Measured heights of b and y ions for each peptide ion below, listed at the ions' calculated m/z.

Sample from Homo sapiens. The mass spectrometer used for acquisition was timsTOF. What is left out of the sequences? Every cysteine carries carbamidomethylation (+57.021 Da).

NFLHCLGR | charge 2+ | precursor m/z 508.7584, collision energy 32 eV
262.119 / 36% <b2>; 345.224 / 28% <y3>; 375.203 / 61% <b3>; 505.255 / 66% <y4>; 642.314 / 100% <y5>; 672.292 / 12% <b5>; 755.398 / 58% <y6>

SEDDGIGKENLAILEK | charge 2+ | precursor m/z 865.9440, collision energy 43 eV
217.082 / 97% <b2>; 276.155 / 11% <y2>; 332.109 / 73% <b3>; 389.239 / 62% <y3>; 502.324 / 38% <y4>; 504.157 / 100% <b5>; 573.361 / 27% <y5>; 617.241 / 23% <b6>; 686.445 / 98% <y6>; 802.358 / 48% <b8>
929.530 / 38% <y8>; 931.400 / 34% <b9>; 1045.443 / 69% <b10>; 1114.647 / 53% <y10>; 1342.649 / 30% <b13>

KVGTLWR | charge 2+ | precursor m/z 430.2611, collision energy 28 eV
361.198 / 9% <y2>; 386.240 / 3% <b4>; 474.282 / 5% <y3>; 499.324 / 7% <b5>; 575.330 / 5% <y4>; 632.352 / 100% <y5>; 731.420 / 53% <y6>

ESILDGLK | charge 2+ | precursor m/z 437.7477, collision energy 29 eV
317.218 / 62% <y3>; 432.245 / 100% <y4>; 545.329 / 69% <y5>; 658.413 / 48% <y6>; 745.445 / 56% <y7>

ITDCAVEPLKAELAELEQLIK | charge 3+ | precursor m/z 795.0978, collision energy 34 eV
490.197 / 38% <b4>; 561.234 / 8% <b5>; 630.382 / 73% <y5>; 660.302 / 40% <b6>; 743.466 / 51% <y6>; 789.345 / 50% <b7>; 872.509 / 12% <y7>; 912.030 / 72% <y16 2+>; 943.546 / 17% <y8>; 947.548 / 45% <y17 2+>
1006.006 / 37% <b18 2+>; 1027.564 / 100% <y18 2+>; 1062.548 / 48% <b19 2+>; 1085.077 / 60% <y19 2+>; 1135.601 / 68% <y20 2+>

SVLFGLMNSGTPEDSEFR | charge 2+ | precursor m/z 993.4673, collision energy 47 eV
617.366 / 57% <b6>; 748.406 / 88% <b7>; 879.384 / 100% <y7>; 980.432 / 36% <y8>; 1037.453 / 23% <y9>; 1124.485 / 9% <y10>; 1369.569 / 43% <y12>

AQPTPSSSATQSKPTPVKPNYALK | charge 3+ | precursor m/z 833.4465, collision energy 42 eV
200.103 / 53% <b2>; 398.203 / 38% <b4>; 614.358 / 77% <y11 2+>; 705.393 / 7% <y6>; 785.951 / 21% <y14 2+>; 833.488 / 21% <y7>; 871.994 / 57% <y16 2+>; 1003.021 / 64% <b20 2+>; 1029.609 / 29% <y9>; 1051.068 / 100% <y20 2+>
1101.592 / 37% <y21 2+>; 1150.118 / 62% <y22 2+>; 1227.710 / 12% <y11>

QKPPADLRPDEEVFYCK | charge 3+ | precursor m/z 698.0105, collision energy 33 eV
307.143 / 24% <y2>; 470.207 / 26% <y3>; 617.275 / 31% <y4>; 716.344 / 11% <y5>; 728.350 / 39% <y11 2+>; 811.912 / 36% <b14 2+>; 821.383 / 68% <y13 2+>; 869.909 / 47% <y14 2+>; 918.435 / 100% <y15 2+>

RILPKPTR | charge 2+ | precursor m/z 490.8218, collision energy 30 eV
276.167 / 58% <y2>; 373.219 / 56% <y3>; 383.277 / 65% <b3>; 501.314 / 22% <y4>; 598.367 / 48% <y5>; 608.424 / 93% <b5>; 711.451 / 56% <y6>; 806.525 / 20% <b7>; 824.535 / 100% <y7>

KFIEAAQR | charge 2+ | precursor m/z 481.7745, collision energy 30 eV
276.171 / 22% <b2>; 303.178 / 17% <y2>; 374.215 / 8% <y3>; 389.255 / 12% <b3>; 445.252 / 29% <y4>; 518.297 / 16% <b4>; 574.294 / 62% <y5>; 660.372 / 11% <b6>; 687.378 / 100% <y6>; 788.430 / 10% <b7>
834.447 / 92% <y7>

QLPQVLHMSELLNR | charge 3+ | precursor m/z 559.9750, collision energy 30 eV
500.256 / 33% <y8 2+>; 515.330 / 71% <y4>; 566.330 / 43% <b5>; 582.298 / 44% <b10 2+>; 606.332 / 54% <y10 2+>; 670.361 / 100% <y11 2+>; 679.414 / 14% <b6>; 718.888 / 75% <y12 2+>; 731.405 / 56% <y6>; 862.445 / 63% <y7>
999.504 / 36% <y8>